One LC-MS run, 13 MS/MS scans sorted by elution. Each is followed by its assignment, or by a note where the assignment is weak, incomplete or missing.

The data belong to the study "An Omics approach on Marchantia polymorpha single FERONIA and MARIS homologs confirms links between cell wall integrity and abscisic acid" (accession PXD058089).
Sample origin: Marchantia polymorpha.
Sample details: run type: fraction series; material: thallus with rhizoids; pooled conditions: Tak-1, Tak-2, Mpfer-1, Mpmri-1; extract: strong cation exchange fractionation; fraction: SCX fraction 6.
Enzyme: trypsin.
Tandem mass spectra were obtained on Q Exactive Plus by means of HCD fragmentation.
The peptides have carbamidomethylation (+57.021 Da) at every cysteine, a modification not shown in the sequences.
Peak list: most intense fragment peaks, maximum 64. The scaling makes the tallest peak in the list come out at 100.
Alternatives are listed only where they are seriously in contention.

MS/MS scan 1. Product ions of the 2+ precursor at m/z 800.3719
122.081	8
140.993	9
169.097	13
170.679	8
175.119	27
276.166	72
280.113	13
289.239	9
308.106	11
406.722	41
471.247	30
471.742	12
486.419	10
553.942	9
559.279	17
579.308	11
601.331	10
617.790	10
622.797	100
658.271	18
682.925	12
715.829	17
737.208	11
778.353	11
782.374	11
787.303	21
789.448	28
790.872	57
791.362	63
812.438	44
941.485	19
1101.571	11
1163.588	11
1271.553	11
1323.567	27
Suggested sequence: APADSTDEPRGPETR selected as M+1 (almost certain)
Ion assignments: b(2)+ at 169.097, y(1)+ at 175.119, y(2)+ at 276.166, y(7)++ at 406.722, y(8)++ at 471.247, y(5)+ at 559.279, y(11)++ at 622.797, b(7)+ at 658.271, y(13)++ at 715.829, b(8)+ at 787.303, parent-H2O++ at 790.872, parent-NH3++ at 791.362, y(7)+ at 812.438, y(8)+ at 941.485, b(13)+ at 1323.567

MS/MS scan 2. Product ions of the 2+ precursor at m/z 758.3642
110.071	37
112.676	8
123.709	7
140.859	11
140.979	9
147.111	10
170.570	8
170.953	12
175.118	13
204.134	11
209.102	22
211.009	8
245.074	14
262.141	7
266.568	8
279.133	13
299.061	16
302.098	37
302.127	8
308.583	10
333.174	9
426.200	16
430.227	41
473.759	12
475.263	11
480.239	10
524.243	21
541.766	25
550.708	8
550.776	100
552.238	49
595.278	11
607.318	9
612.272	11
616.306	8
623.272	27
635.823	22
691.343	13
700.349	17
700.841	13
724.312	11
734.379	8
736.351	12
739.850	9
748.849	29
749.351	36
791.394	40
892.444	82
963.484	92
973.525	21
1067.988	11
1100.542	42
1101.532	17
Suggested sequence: DEGIHATGSAASGVSR selected as M+1 (almost certain)
Ion assignments: imm. H at 110.071, y(1)+ at 175.118, int HA at 209.102, b(2)+ at 245.074, b(3)+ at 302.098, a(5)+ at 524.243, y(12)-H2O++ at 541.766, y(12)++ at 550.776, b(5)+ at 552.238, a(6)+ at 595.278, y(13)++ at 607.318, b(6)+ at 623.272, y(14)++ at 635.823, y(15)-H2O++ at 691.343, y(15)++ at 700.349, b(7)+ at 724.312, y(8)+ at 734.379, parent-H2O++ at 748.849, parent-NH3++ at 749.351, y(9)+ at 791.394, y(10)+ at 892.444, y(11)+ at 963.484, y(12)+ at 1100.542

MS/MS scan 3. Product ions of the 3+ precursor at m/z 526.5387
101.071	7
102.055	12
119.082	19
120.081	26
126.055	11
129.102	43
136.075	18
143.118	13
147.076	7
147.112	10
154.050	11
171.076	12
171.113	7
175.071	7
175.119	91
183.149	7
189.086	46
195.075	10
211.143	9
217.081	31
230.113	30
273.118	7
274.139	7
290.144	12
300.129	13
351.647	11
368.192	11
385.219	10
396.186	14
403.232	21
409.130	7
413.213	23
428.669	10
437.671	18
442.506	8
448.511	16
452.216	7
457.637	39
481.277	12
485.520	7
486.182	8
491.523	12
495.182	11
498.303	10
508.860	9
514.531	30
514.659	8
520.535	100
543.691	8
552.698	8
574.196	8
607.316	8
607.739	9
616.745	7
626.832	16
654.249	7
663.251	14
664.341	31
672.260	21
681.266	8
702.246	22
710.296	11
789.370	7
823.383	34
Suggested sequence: SEEKDDGDGGFLDR with a calcium ion in place of two protons (+37.947 Da) (unlocalised) (highly likely)
Ion assignments: imm. E at 102.055, imm. F at 120.081, y(1)+ at 175.119, a(2)+ at 189.086, b(2)+ at 217.081, y(2)-NH3+ at 273.118, y(2)+ at 290.144, y(3)-H2O+ at 385.219, y(3)+ at 403.232, b(8)++ at 457.637, y(9)-H2O++ at 486.182, y(9)++ at 495.182, b(10)++ at 514.659, parent-H2O+++ at 520.535, y(10)-H2O++ at 543.691, y(10)++ at 552.698, y(5)+ at 607.316, y(11)-H2O++ at 607.739, y(11)++ at 616.745, y(6)+ at 664.341, y(12)-H2O++ at 672.260, y(12)++ at 681.266, b(13)++ at 702.246

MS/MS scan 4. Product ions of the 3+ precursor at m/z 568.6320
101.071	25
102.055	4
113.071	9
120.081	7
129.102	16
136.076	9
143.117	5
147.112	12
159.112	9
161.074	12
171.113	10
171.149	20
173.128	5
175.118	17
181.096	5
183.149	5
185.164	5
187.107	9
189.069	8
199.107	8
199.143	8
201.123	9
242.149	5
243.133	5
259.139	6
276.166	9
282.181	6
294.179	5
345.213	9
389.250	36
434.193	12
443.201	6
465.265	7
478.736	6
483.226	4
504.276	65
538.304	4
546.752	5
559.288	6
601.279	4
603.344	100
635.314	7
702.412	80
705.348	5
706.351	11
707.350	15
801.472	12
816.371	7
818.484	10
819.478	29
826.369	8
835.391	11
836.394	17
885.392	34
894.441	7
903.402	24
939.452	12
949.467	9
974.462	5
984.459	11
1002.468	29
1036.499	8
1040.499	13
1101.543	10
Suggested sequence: KVEEN[+0.9840]GTGSVVVDLTR (highly likely)
Ion assignments: imm. E at 102.055, int SV-CO at 159.112, int VV-CO at 171.149, y(1)+ at 175.118, int SV at 187.107, int VV at 199.143, y(2)-NH3+ at 259.139, y(2)+ at 276.166, y(3)+ at 389.250, b(9)-H2O++ at 443.201, y(4)+ at 504.276, b(5)+ at 601.279, y(5)+ at 603.344, y(6)+ at 702.412, b(14)-NH3++ at 706.351, y(7)+ at 801.472, b(8)+ at 816.371, b(9)-H2O+ at 885.392, b(9)+ at 903.402, b(10)-H2O+ at 984.459, b(10)+ at 1002.468, b(11)+ at 1101.543

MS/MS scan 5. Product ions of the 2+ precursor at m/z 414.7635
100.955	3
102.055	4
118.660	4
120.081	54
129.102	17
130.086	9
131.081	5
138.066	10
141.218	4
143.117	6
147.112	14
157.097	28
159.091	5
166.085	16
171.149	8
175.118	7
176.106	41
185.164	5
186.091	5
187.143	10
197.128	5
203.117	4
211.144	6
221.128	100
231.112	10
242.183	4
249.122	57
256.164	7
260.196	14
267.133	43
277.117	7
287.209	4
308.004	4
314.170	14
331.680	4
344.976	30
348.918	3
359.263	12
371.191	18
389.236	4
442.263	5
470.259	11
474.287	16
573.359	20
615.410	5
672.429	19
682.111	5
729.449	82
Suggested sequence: VGVVDVLK (almost certain)
Ion assignments: a(2)+ at 129.102, y(1)-NH3+ at 130.086, y(1)+ at 147.112, b(2)+ at 157.097, y(2)-H2O+ at 242.183, b(3)+ at 256.164, y(2)+ at 260.196, int VVD at 314.170, y(3)+ at 359.263, int GVVD at 371.191, a(5)+ at 442.263, b(5)+ at 470.259, y(4)+ at 474.287, y(5)+ at 573.359, y(6)+ at 672.429, y(7)+ at 729.449

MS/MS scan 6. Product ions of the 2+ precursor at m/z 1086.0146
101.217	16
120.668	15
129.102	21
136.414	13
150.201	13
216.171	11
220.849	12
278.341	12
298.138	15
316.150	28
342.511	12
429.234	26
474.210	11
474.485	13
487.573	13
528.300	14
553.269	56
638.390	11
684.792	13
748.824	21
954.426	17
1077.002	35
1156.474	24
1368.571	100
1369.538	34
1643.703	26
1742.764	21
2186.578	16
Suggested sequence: ESVLVFKPDSDQGTN[+0.9840]GYTGR (highly likely)
Ion assignments: b(3)-H2O+ at 298.138, b(3)+ at 316.150, b(4)+ at 429.234, b(5)+ at 528.300, y(5)+ at 553.269, y(13)++ at 684.792, y(14)++ at 748.824, y(9)+ at 954.426, parent-H2O++ at 1077.002, y(11)+ at 1156.474, y(13)+ at 1368.571, y(15)+ at 1643.703, y(16)+ at 1742.764

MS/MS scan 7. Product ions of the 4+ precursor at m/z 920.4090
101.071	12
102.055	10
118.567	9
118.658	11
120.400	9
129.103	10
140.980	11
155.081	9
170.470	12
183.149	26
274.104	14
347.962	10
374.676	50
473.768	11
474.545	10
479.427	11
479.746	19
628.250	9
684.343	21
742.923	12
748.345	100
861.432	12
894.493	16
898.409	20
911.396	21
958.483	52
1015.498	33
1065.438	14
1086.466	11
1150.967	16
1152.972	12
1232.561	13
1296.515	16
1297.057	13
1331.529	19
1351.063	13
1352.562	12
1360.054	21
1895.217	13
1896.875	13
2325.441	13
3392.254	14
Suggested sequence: ESAEDDESNKTSEAQREPWQSADAGPLPM[+15.9949]TPMR selected as M+2 (less likely); ESAEDDESNKTSEAQREPWQSADAGPLPMTPM[+15.9949]R selected as M+2 (less likely)
The fragments leave the site open.
Ion assignments (best match): imm. Q at 101.071, a(1)+ at 102.055, int GP at 155.081, int SAD at 274.104, y(6)++ at 374.676, y(8)++ at 479.746, y(6)-CH4SO+ at 684.343, y(6)+ at 748.345, y(7)+ at 861.432, y(8)+ at 958.483, y(9)+ at 1015.498, b(19)-H2O++ at 1086.466, b(20)-NH3++ at 1150.967, b(25)-H2O++ at 1351.063, b(25)++ at 1360.054

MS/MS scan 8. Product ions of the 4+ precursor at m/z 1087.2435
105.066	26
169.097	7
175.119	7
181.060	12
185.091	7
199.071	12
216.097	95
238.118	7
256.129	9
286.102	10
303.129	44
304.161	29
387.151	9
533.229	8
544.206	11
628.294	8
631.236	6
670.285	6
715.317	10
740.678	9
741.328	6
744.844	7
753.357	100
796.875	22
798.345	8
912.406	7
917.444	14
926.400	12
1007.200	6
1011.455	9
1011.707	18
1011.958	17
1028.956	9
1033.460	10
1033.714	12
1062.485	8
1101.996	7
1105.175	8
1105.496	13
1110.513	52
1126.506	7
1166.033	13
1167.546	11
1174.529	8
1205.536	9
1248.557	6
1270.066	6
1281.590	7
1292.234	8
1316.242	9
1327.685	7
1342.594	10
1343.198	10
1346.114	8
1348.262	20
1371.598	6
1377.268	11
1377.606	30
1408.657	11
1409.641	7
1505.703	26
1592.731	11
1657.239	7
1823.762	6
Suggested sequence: SQSPAMEDSVGAEDHLETIQPSSDLQSPPNATVQQHNDER selected as M+1 (almost certain)
Ion assignments: int PA at 169.097, y(1)+ at 175.119, int SP at 185.091, b(2)-NH3+ at 199.071, b(2)+ at 216.097, int SPA-H2O at 238.118, int SPA at 256.129, b(3)-NH3+ at 286.102, b(3)+ at 303.129, y(2)+ at 304.161, int PSSD at 387.151, y(4)+ at 533.229, int PAMED at 544.206, int PSSDLQ at 628.294, int PAMEDS at 631.236, y(5)+ at 670.285, y(20)+++ at 740.678, y(13)-NH3++ at 744.844, y(13)++ at 753.357, y(14)++ at 796.875, y(6)+ at 798.345, y(16)++ at 917.444, y(7)+ at 926.400, y(37)++++ at 1011.455, y(37)++++ iso1 at 1011.707, y(37)++++ iso2 at 1011.958, y(28)+++ at 1062.485, y(20)-NH3++ at 1101.996, y(30)+++ at 1105.175, y(20)++ at 1110.513, y(9)+ at 1126.506, y(21)-NH3++ at 1166.033, y(21)++ at 1174.529, y(33)+++ at 1205.536, y(34)+++ at 1248.557, y(23)++ at 1281.590, y(35)+++ at 1292.234, y(24)++ at 1346.114, y(37)+++ at 1348.262, y(38)+++ at 1377.268, y(38)+++ iso1 at 1377.606, y(12)+ at 1408.657, y(13)+ at 1505.703, y(14)+ at 1592.731, y(30)++ at 1657.239

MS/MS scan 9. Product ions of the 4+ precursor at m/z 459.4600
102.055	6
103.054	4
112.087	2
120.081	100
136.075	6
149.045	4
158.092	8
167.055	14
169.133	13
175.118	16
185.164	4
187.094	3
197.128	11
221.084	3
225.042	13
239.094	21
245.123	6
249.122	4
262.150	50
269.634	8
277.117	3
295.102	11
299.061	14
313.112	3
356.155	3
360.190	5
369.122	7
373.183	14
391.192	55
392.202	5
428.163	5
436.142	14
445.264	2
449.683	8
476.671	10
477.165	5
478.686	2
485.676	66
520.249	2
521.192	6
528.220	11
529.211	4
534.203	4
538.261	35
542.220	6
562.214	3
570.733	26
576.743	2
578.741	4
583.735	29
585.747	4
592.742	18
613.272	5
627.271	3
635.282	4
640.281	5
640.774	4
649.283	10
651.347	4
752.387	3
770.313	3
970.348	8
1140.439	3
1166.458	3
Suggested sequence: VPVYQDDDITLFESR + a calcium ion in place of two protons (+37.947 Da) (site open) (highly likely)
Ion assignments: imm. E at 102.055, imm. R-NH3 at 112.087, imm. F at 120.081, imm. Y at 136.075, y(1)-NH3+ at 158.092, a(2)+ at 169.133, y(1)+ at 175.118, y(3)-H2O++ at 187.094, b(2)+ at 197.128, y(2)-NH3+ at 245.123, int FE-CO at 249.122, y(2)+ at 262.150, y(4)++ at 269.634, int FE at 277.117, int PVY at 360.190, y(3)-H2O+ at 373.183, y(3)+ at 391.192, y(4)-H2O+ at 520.249, y(4)+ at 538.261, y(5)+ at 651.347, y(6)+ at 752.387, y(12)++ at 770.313, b(8)+ at 970.348, b(10)-H2O+ at 1166.458

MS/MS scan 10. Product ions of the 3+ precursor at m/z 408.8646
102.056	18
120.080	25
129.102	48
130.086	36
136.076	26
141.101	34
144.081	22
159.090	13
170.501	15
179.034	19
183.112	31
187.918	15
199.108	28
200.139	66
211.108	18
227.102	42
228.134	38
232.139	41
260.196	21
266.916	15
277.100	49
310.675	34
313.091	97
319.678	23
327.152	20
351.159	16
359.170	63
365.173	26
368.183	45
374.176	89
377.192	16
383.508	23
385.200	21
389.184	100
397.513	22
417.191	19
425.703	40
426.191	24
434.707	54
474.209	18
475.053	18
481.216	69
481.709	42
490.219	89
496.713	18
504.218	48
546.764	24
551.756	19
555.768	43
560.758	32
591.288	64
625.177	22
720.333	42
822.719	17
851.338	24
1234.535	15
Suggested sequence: NLEDDILNLK, carrying a calcium ion in place of two protons (+37.947 Da) at an undetermined site (highly likely)
Ion assignments: imm. E at 102.056, y(1)-H2O+ at 129.102, y(1)-NH3+ at 130.086, a(2)+ at 200.139, b(2)-NH3+ at 211.108, b(2)+ at 228.134, y(2)+ at 260.196, y(6)-H2O++ at 368.183, y(6)++ at 377.192, y(7)-H2O++ at 425.703, y(7)-NH3++ at 426.191, y(7)++ at 434.707, y(8)-H2O++ at 490.219, y(9)-H2O++ at 546.764, y(9)++ at 555.768, b(5)+ at 625.177, b(7)+ at 851.338

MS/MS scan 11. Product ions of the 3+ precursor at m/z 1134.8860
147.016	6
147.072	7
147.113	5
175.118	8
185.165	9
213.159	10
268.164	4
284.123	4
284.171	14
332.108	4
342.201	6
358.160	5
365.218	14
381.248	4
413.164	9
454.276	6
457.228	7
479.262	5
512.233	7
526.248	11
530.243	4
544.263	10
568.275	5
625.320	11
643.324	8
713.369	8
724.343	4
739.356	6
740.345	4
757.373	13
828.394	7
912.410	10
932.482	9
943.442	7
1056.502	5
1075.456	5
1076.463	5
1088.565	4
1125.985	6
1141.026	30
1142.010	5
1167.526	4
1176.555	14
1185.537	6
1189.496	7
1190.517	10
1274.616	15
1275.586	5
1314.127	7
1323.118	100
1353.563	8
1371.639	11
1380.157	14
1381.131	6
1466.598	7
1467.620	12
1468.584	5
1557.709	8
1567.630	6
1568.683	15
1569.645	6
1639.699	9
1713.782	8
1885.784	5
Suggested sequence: VIEDSVNPPVAPGGAIGDGVGEWELDDCVAVHK selected as M+1 (almost certain)
Ion assignments: y(1)+ at 147.113, a(2)+ at 185.165, b(2)+ at 213.159, int PVA at 268.164, y(2)+ at 284.171, int EDS at 332.108, b(3)+ at 342.201, int IED at 358.160, int PPVA at 365.218, y(4)+ at 454.276, b(4)+ at 457.228, int PVAPGG at 479.262, b(5)-H2O+ at 526.248, b(5)+ at 544.263, b(6)-H2O+ at 625.320, b(6)+ at 643.324, y(6)+ at 713.369, b(7)-H2O+ at 739.356, b(7)-NH3+ at 740.345, b(7)+ at 757.373, y(7)+ at 828.394, y(8)+ at 943.442, y(9)+ at 1056.502, y(22)++ at 1141.026, y(10)-H2O+ at 1167.526, y(23)++ at 1176.555, y(10)+ at 1185.537, y(25)++ at 1274.616, y(26)-H2O++ at 1314.127, y(26)++ at 1323.118, y(11)+ at 1371.639, y(27)++ at 1380.157, y(13)+ at 1557.709, y(15)+ at 1713.782

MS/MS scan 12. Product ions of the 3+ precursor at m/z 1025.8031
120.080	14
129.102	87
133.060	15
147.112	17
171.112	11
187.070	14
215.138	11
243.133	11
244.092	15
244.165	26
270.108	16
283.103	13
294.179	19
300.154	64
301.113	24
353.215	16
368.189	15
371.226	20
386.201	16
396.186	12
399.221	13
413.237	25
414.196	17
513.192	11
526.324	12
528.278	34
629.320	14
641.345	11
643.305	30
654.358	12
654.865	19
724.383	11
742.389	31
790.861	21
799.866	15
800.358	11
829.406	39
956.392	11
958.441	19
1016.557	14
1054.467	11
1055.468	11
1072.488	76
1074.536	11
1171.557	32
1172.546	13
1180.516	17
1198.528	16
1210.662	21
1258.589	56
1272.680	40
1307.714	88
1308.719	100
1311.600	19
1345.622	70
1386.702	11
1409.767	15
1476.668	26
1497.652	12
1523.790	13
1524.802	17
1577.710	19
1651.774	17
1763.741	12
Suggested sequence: ENGIKPGDQDGSLGETMSSVNESVDSFFK selected as M+1 (almost certain)
Ion assignments: imm. F at 120.080, y(1)-H2O+ at 129.102, y(1)+ at 147.112, int GI at 171.112, int GE at 187.070, b(2)+ at 244.092, int PGD at 270.108, b(3)-H2O+ at 283.103, y(2)+ at 294.179, int LGE at 300.154, b(3)+ at 301.113, a(4)+ at 386.201, b(4)-H2O+ at 396.186, b(4)+ at 414.196, int PGDQD at 513.192, y(4)+ at 528.278, y(5)+ at 643.305, b(16)-H2O++ at 790.861, b(16)++ at 799.866, y(7)+ at 829.406, y(8)+ at 958.441, b(10)+ at 1054.467, y(9)-NH3+ at 1055.468, y(9)+ at 1072.488, y(10)+ at 1171.557, b(12)-H2O+ at 1180.516, b(12)+ at 1198.528, y(11)+ at 1258.589, b(13)+ at 1311.600, y(12)+ at 1345.622, y(13)+ at 1476.668, y(14)+ at 1577.710

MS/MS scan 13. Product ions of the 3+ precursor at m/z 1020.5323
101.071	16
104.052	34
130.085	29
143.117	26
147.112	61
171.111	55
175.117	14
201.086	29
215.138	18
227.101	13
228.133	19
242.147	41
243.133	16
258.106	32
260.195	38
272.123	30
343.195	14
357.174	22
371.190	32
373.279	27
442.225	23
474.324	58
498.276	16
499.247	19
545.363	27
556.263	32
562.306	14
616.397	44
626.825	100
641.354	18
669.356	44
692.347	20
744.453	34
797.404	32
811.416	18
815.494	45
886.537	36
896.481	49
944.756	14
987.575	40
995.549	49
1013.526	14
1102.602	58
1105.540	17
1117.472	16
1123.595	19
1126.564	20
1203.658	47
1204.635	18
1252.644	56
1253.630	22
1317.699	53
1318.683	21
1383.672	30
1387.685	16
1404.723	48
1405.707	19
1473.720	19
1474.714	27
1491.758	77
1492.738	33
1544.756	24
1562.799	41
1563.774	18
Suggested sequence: AVAEAGGIQVVQEMLASSNTDTAAQAATLIK selected as M+1 (almost certain)
Ion assignments: imm. Q at 101.071, imm. M at 104.052, y(1)-NH3+ at 130.085, a(2)+ at 143.117, y(1)+ at 147.112, b(2)+ at 171.111, int AE at 201.086, int TL at 215.138, int QV at 228.133, b(3)+ at 242.147, int QE at 258.106, y(2)+ at 260.195, int AEA at 272.123, a(4)+ at 343.195, int VQE at 357.174, b(4)+ at 371.190, y(3)+ at 373.279, b(5)+ at 442.225, y(4)+ at 474.324, b(6)+ at 499.247, y(5)+ at 545.363, b(7)+ at 556.263, y(6)+ at 616.397, a(8)+ at 641.354, b(8)+ at 669.356, y(7)+ at 744.453, b(9)+ at 797.404, y(8)+ at 815.494, y(9)+ at 886.537, b(10)+ at 896.481, y(10)+ at 987.575, b(11)+ at 995.549, y(11)+ at 1102.602, b(12)+ at 1123.595, y(12)+ at 1203.658, b(13)+ at 1252.644, y(13)+ at 1317.699, b(14)+ at 1383.672, y(14)-NH3+ at 1387.685, y(14)+ at 1404.723, y(15)-H2O+ at 1473.720, y(15)-NH3+ at 1474.714, y(15)+ at 1491.758, y(16)-H2O+ at 1544.756, y(16)+ at 1562.799